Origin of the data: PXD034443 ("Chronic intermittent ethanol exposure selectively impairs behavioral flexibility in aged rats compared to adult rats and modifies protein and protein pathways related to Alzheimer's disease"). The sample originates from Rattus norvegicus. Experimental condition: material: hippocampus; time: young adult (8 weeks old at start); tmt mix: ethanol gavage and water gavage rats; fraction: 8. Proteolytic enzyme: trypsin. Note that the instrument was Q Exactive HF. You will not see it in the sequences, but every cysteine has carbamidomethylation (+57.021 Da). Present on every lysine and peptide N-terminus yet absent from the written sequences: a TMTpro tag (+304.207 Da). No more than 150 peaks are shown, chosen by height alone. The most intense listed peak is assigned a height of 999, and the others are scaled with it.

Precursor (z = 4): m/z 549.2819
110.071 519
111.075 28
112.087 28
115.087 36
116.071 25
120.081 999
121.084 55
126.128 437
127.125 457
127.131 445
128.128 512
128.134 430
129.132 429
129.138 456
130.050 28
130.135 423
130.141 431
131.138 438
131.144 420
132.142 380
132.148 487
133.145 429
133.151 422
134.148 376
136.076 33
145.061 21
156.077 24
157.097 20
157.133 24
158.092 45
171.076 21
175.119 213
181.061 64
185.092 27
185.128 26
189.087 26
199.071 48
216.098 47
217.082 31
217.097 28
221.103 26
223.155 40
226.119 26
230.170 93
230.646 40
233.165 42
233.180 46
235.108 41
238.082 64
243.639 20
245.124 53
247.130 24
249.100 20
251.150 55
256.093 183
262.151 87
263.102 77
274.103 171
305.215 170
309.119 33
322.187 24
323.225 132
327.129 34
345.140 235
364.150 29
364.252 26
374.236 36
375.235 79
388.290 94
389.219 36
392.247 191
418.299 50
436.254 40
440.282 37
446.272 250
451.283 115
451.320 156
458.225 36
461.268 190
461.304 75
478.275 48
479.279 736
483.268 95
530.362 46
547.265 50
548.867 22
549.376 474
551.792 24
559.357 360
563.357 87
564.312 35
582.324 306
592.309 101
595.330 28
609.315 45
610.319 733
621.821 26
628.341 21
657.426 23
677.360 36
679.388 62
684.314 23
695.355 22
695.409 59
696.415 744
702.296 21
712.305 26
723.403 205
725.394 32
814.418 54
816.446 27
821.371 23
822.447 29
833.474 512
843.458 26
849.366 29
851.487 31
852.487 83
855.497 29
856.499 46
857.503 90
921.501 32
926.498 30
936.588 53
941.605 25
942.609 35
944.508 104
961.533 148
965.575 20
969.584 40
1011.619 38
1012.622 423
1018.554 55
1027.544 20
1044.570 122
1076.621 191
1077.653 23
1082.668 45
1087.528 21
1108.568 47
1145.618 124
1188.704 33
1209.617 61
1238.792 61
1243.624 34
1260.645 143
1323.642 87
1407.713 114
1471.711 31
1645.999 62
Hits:
- SSMLFDTM(+15.99)QHHLALSR (firm)
Mods: oxidation on M8; Elemental formula: C88[13C]7H153N25[15N]2O28S2; Intensity explained: 75%; Bonds covered: 14 of 15; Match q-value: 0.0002; Source protein: Microtubule-associated protein 1B (Map1b, P15205); Residues: 1827-1842; Species: Rattus norvegicus; Observed mass: 2193.098 Da; Stretches of unproven order: F5-D6
Interpreted peaks:
immonium F 120.081
y6 696.415
b2 479.279
b3 610.319
immonium H 110.071
reporter 128.128
y7 833.474
reporter 132.148
reporter 127.125
reporter 129.138
reporter 127.131
reporter 131.138
reporter 126.128
reporter 130.141
reporter 128.134
reporter 129.132
reporter 133.145
reporter 130.135
reporter 133.151
reporter 131.144
reporter 132.142
reporter 134.148
y5 559.357
a3 582.324
y4 446.272
y1 175.119
b4 723.403
b1 392.247
b2-H2O 461.268
cleaved tag 305.215
y8 961.533
y11-CH4SO 1260.645
y10-CH4SO 1145.618
y9-CH4SO 1044.570
a2 451.283
y12-CH4SO 1407.713
y8-NH3 944.508
b3-H2O 592.309
y2 262.151
y3 375.235
internal FD 263.102
y6-NH3 679.388
y10 1209.617
a4 695.409
internal HL 251.150
immonium F iso1 121.084
y2-NH3 245.124
internal DT-H2O 199.071
y9 1108.568
y1-NH3 158.092
internal FD-CO 235.108
internal HL-CO 223.155
y12 1471.711
internal DT 217.082
internal FDT 364.150
immonium R-NH3 112.087
immonium H iso1 111.075
y7-NH3 816.446
internal LA 185.128
a1 364.252
internal DT-CO 189.087
internal LA-CO 157.133
internal HLA 322.187